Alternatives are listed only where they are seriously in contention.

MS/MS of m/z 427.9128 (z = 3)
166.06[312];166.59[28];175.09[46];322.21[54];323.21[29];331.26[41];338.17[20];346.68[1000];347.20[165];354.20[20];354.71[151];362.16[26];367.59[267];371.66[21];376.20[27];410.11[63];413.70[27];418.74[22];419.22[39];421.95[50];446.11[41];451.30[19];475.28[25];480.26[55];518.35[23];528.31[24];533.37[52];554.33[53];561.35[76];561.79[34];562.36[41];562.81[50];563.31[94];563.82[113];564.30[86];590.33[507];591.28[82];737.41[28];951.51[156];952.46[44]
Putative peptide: (+304.21)-AVDFVDRR
Reliability: confident, 99%
Modified residues: a TMTpro tag on the N-terminus
Calculated monoisotopic mass: 1280.7162 Da
Error: +0.3 ppm
Bonds covered: 7 of 7
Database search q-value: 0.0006
Protein match: Pup--protein ligase (pafA, A0ABY3WNA6)
Residues: 286-293
Taxon: Streptomyces formicae
Order not fixed by the main ion series: none
What each peak is:
y2 2+ 166.06
y1 175.09
y2 331.26
y5 2+ 346.68
b1 376.20
b5 2+ 418.74
y3 446.11
b2 475.28
y4-NH3 528.31
b7 2+ 554.33
b3 590.33
b3 isotope 591.28
b4 737.41
b6 951.51
b6 isotope 952.46

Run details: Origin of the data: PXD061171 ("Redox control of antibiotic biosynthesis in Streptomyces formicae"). Sample from Streptomyces formicae. Enzyme: trypsin. The fragmentation method was CID, and the measurements were made on Orbitrap Eclipse. Expect fragment mass errors of up to 0.5 m/z.